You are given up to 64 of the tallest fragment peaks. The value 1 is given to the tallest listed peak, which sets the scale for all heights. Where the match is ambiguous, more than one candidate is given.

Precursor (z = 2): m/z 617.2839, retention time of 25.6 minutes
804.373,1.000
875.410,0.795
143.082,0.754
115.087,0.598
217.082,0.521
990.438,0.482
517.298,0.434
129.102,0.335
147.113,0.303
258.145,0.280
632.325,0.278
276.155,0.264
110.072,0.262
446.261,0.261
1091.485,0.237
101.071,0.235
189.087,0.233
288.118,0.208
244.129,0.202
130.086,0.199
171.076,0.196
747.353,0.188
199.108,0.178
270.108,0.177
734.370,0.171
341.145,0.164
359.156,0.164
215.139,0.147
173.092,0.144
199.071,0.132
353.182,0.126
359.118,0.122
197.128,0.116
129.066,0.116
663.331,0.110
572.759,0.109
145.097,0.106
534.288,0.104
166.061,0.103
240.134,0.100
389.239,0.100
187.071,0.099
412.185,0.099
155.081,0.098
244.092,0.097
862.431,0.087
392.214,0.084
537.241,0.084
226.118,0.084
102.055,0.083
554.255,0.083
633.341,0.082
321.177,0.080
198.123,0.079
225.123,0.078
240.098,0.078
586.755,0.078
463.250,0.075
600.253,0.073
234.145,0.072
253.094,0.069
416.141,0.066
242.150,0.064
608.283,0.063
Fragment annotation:
| m/z | ion |
|---|---|
| 147.113 | y1 +K |
| 276.155 | y2 +E |
| 389.239 | y3 +I |
| 446.261 | y4 +G |
| 517.298 | y5 +A |
| 632.325 | y6 +D |
| 747.353 | y7 +D |
| 804.373 | y8 +G |
| 875.410 | y9 +A |
| 990.438 | y10 +D |
| 1091.485 | y11 +T |
| 143.082 | b2 +AA |
| 244.129 | b3 +T |
| 359.156 | b4 +D |
| 129.102 | y1-H2O |
| 130.086 | y1-NH3 |
| 258.145 | y2-H2O |
| 537.241 | y11-H2O^2+ |
| 572.759 | y12-H2O^2+ |
| 226.118 | b3-H2O |
| 341.145 | b4-H2O |
| 412.185 | b5-H2O |
| 115.087 | a2 |
| 608.283 | parent-H2O^2+ |
| 101.071 | internal-AG-CO |
| 129.066 | internal-AG |
| 145.097 | internal-AT-CO |
| 155.081 | internal-AT-H2O |
| 173.092 | internal-AT |
| 187.071 | internal-DA |
| 189.087 | internal-TD-CO |
| 199.071 | internal-TD-H2O |
| 217.082 | internal-TD |
| 242.150 | internal-AGI |
| 244.092 | internal-DAG |
| 270.108 | internal-ATD-H2O |
| 288.118 | internal-ATD |
| 359.118 | internal-DAGD |
| 102.055 | imm. E |
Possible identities: {"AATDAGDDAGIEK": 0.99}
Elemental formula: C49H80N14O23
Monoisotopic mass: 1232.5521 Da
Mass error: +0.9 ppm
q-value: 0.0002
From protein: Flap endonuclease 1 (Fen1, Q7K7A9)
Position in protein: 113-125
Species: Drosophila melanogaster

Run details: Species sampled: Drosophila melanogaster. The protein sample was treated with trypsin for digestion. Instrument = Q Exactive; fragmentation = HCD.